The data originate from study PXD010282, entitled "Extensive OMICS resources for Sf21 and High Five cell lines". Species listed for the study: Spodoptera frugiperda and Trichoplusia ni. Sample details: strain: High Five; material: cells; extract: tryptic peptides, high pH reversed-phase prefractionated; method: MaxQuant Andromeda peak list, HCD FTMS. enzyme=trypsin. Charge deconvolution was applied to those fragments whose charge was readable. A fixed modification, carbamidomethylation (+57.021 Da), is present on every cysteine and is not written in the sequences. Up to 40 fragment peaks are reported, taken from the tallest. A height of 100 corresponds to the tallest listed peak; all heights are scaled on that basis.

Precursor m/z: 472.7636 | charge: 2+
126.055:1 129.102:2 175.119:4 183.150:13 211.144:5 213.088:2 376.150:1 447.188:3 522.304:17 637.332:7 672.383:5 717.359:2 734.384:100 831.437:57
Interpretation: LPPDYAIR
How sure: 99%
Molecular formula: C44H69N11O12; Monoisotopic mass: 943.5127 Da; Precursor mass error: -0.1 ppm; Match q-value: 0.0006
Fragment matches:
175.119: y1
183.150: a2
211.144: b2
213.088: int(PD)
376.150: int(PDY)
447.188: int(PDYA)
522.304: y4
637.332: y5
717.359: y6-17
734.384: y6
831.437: y7